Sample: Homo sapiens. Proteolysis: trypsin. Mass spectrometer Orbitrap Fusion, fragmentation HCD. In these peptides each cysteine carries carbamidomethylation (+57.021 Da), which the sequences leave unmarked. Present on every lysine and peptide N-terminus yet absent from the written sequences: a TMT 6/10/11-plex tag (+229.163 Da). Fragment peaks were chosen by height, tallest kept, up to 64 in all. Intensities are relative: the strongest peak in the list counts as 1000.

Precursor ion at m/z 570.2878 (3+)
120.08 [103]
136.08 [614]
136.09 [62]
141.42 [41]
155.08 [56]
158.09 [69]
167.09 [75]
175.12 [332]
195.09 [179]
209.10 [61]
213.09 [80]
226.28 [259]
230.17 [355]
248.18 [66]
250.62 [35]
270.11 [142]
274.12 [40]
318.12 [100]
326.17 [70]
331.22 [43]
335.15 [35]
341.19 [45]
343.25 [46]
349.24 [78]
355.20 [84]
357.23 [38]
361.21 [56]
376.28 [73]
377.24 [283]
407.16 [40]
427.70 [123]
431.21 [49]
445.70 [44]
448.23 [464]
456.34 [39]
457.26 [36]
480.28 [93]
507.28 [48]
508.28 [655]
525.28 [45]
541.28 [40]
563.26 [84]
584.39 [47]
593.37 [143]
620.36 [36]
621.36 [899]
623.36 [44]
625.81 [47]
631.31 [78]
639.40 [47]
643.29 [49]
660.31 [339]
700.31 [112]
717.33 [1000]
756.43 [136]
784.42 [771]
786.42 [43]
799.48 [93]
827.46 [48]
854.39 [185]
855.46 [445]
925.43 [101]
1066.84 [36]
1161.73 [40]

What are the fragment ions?
y1 +R 175.12
y2 +C 335.15
y3 +L 448.23
y4 +D 563.26
y5 +P 660.31
y6 +G 717.33
y7 +H 854.39
y7++ 427.70
y8 +A 925.43
b1 +F 377.24
b2 +M 508.28
b3 +L 621.36
b4 +Y 784.42
b5 +A 855.46
b7++ +HG 525.28
b9++ +PD 631.31
y1-NH3 158.09
y2-NH3 318.12
y3-NH3 431.21
y5-NH3 643.29
y6-NH3 700.31
a1 349.24
a2 480.28
a3 593.37
a4 756.43
a5 827.46
internal GP 155.08
internal HG-CO 167.09
internal HG 195.09
internal AH 209.10
internal PD 213.09
internal GPD 270.11
internal LC 274.12
internal PDL 326.17
internal HGPD 407.16
imm. F 120.08
imm. Y 136.08
whole tag 230.17

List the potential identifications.
* FMLYAHGPDLCR: 99%

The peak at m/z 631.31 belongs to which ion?
The ion b9++ gives the peak at m/z 631.31; it corresponds to the first 9 residues (FMLYAHGPD), charge 2+.

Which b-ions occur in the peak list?
b1, b2, b3, b4, b5, b7 and b9.

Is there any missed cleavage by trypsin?
No missed sites.

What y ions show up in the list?
y1, y2, y3, y4, y5, y6, y7 and y8.